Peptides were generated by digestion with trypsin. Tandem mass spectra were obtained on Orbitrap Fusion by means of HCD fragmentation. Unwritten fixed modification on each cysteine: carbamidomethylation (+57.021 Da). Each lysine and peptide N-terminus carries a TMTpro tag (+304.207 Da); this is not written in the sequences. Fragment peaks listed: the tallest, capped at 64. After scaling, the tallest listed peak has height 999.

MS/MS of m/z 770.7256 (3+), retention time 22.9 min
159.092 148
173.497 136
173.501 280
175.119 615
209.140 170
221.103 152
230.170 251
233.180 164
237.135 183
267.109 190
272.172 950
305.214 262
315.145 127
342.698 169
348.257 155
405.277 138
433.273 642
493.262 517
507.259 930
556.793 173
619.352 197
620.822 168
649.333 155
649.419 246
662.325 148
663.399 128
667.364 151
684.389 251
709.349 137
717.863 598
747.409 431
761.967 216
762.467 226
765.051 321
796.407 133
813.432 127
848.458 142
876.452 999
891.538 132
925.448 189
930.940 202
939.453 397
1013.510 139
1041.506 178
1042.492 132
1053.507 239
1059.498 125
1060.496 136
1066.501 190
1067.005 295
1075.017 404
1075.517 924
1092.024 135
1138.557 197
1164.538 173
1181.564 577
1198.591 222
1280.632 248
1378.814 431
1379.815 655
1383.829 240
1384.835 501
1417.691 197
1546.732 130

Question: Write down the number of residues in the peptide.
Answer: 15 amino acid residues.

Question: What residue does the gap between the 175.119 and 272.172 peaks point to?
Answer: Taking the difference yields 97.053, in agreement with proline (P), residue mass 97.053.

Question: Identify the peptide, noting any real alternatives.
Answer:
- QWQEHVQQEEQQRPR	99%

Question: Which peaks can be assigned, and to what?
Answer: 159.092 -> imm W | 175.119 -> y1 | 209.140 -> int HV-28 | 237.135 -> int HV | 267.109 -> int EH | 272.172 -> y2 | 305.214 -> tag ion | 315.145 -> int WQ | 342.698 -> y5(2+) | 405.277 -> a1 | 433.273 -> b1 | 507.259 -> b5(2+) | 556.793 -> b6(2+) | 619.352 -> b2 | 620.822 -> b7(2+) | 649.333 -> y10(2+) | 667.364 -> y5-17 | 684.389 -> y5 | 709.349 -> y11-17(2+) | 717.863 -> y11(2+) | 747.409 -> b3 | 765.051 -> prec-17(3+) | 796.407 -> y6-17 | 813.432 -> y6 | 848.458 -> a4 | 876.452 -> b4 | 925.448 -> y7-17 | 930.940 -> y14-17(2+) | 939.453 -> y14(2+) | 1013.510 -> b5 | 1053.507 -> y8-17 | 1181.564 -> y9-17 | 1198.591 -> y9 | 1280.632 -> y10-17 | 1417.691 -> y11-17 | 1546.732 -> y12-17

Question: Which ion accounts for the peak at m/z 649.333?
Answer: At m/z 649.333: y10(2+), corresponding to the last 10 residues (VQQEEQQRPR), charge 2+.

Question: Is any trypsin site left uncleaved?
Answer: Zero missed sites.

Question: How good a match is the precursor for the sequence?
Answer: The expected m/z is 770.7268, making the error -1.6 ppm.